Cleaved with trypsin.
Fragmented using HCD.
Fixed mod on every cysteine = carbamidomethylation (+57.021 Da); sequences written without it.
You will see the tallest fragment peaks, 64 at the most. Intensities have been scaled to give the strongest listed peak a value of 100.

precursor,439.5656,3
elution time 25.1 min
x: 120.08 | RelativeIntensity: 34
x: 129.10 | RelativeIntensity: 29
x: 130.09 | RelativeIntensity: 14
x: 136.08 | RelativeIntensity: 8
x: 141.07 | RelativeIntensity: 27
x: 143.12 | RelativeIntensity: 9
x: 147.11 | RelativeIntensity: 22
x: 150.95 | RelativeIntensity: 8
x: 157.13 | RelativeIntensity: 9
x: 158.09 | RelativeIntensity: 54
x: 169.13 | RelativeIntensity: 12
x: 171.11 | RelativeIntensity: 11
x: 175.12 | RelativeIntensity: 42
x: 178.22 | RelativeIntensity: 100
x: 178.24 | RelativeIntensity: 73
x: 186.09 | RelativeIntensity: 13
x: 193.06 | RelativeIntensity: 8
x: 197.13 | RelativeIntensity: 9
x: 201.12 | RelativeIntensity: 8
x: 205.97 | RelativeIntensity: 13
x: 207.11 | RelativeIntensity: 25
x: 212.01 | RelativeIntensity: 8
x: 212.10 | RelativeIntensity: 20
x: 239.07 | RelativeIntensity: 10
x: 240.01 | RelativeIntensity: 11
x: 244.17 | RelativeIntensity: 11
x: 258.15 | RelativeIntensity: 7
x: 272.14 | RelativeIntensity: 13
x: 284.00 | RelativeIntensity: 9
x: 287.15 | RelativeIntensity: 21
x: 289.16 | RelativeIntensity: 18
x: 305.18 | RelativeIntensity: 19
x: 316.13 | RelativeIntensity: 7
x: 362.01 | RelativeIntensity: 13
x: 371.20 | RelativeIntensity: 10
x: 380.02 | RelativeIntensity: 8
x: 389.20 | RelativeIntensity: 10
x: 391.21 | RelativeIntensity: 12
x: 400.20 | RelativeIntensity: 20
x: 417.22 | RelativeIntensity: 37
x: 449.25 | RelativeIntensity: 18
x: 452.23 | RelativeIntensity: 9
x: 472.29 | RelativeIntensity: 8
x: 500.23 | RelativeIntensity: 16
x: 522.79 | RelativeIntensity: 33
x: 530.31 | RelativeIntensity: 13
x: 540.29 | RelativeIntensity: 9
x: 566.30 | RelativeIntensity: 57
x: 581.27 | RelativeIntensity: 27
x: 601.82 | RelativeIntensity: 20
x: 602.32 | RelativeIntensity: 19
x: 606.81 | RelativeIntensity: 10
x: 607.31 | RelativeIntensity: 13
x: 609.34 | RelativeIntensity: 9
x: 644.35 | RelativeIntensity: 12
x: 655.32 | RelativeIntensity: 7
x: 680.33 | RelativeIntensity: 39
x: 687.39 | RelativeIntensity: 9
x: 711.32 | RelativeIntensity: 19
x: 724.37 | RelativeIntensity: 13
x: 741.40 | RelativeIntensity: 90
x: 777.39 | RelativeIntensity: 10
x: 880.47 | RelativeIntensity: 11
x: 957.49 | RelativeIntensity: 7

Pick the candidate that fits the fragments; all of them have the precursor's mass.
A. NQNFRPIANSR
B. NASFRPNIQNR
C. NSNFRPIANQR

Choose B, NASFRPNIQNR. Matched ions (b and y): 2 for A, 12 for B and 4 for C.

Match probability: 99%
What each peak is: 120.08 -> immonium F | 158.09 -> a2 | 175.12 -> y1 | 186.09 -> b2 | 212.10 -> internal PN | 272.14 -> y2-NH3 | 289.16 -> y2 | 371.20 -> y6^2 | 391.21 -> internal SFR | 400.20 -> y3-NH3 | 417.22 -> y3 | 449.25 -> y7^2 | 522.79 -> y8^2 | 530.31 -> y4 | 566.30 -> y9^2 | 601.82 -> y10^2 | 644.35 -> y5 | 724.37 -> y6-NH3 | 741.40 -> y6 | 880.47 -> y7-NH3